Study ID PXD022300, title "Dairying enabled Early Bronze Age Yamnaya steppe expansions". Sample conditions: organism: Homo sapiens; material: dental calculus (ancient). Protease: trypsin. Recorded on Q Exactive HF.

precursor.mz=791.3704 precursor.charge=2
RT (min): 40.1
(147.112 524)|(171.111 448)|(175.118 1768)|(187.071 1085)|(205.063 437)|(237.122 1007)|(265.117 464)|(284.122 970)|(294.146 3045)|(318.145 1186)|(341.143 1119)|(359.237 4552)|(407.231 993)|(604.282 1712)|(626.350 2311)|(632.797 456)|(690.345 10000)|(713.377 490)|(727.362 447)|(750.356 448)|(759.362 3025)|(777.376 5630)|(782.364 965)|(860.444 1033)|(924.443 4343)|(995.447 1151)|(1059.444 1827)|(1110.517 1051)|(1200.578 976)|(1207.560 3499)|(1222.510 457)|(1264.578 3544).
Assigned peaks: 147.11: y1, 294.15: y2, 407.23: y3, 690.35: y6, 777.38: y7, 924.44: y8, 1207.56: y11, 604.28: y11++, 1264.58: y12, 632.80: y12++, 171.11: b2, 318.15: b3, 626.35: y6-CH4SO, 713.38: y7-CH4SO, 759.36: y7-H2O, 860.44: y8-CH4SO, 1200.58: y12-CH4SO, 782.36: prec-H2O++, 187.07: int. GE, 205.06: int. GM(ox), 284.12: int. PGE, 341.14: int. GPGE
Peptide candidates: {"IGM(ox)GPGEFSPGELM(ox)K": "confident, 99%"}
PTMs: oxidation on M3 and oxidation on M14
Mass error: +3.0 ppm
Bond coverage: 9 of 14
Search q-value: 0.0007
Observed mass: 1580.726 Da
Order taken from the database: I1-G2, P5-E7, P10-E12